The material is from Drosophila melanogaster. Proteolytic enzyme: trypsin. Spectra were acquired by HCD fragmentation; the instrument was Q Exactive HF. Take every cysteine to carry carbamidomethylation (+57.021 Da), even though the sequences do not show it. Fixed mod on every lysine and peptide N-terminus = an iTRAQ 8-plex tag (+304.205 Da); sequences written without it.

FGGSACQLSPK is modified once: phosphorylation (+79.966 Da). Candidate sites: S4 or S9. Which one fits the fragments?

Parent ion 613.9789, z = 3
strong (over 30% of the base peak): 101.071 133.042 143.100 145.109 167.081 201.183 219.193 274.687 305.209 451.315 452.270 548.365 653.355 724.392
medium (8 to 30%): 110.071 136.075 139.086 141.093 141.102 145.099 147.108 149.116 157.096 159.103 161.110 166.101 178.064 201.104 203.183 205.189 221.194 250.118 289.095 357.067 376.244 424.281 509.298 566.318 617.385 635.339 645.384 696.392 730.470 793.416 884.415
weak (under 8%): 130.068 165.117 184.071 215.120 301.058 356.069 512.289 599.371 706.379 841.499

The modification must be on S9, not on S4, to fit b4 at 653.355, b5 at 724.392 and b6 at 884.415. Site: S9. Peptide: FGGSACQLS(ph)PK.

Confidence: very strong, 99%
Assigned peaks: {"548.37": "y2", "451.32": "y1", "133.04": "imm(C(cam))", "653.36": "b4", "724.39": "b5", "101.07": "imm(Q)", "274.69": "y2++", "305.21": "cleaved tag", "730.47": "y4-H3PO4", "509.30": "b2", "635.34": "b4-H2O", "617.39": "y3-H3PO4", "696.39": "a5", "566.32": "b3", "424.28": "a1", "884.42": "b6", "706.38": "b5-H2O"}